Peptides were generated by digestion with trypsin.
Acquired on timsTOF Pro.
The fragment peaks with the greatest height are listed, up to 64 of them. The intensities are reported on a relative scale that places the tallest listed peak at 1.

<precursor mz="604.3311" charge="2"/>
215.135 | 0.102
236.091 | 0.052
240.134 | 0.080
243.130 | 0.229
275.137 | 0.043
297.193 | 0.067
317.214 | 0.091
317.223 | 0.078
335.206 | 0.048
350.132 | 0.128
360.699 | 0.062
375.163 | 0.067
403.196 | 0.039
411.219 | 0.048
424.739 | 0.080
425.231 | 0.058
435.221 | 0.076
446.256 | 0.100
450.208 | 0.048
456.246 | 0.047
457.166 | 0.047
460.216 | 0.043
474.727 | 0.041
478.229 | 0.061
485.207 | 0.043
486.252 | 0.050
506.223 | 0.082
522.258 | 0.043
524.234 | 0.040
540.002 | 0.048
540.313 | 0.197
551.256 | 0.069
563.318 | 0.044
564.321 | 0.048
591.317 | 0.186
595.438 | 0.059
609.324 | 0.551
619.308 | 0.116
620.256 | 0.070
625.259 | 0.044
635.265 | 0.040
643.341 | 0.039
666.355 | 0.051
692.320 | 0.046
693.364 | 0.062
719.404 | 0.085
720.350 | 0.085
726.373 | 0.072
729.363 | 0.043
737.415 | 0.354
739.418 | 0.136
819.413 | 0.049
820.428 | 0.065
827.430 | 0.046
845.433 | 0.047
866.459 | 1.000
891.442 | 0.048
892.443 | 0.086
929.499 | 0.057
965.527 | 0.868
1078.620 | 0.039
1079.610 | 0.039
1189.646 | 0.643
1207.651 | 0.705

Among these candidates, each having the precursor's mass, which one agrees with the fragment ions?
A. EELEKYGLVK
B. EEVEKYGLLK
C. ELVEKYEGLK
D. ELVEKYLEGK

Option C. Matched b and y fragment ions: 1 for A, 1 for B, 9 for C and 7 for D.

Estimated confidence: 99%
Annotation: y3 317.214; y4 446.256; y5 609.324; y6 737.415; y7 866.459; y8 965.527; y9 1078.620; b2 243.130; b7 891.442; y5-H2O 591.317; y6-H2O 719.404; y6-NH3^2 360.699; a2 215.135; p 1207.651; internal YEG 350.132; internal KYEG 478.229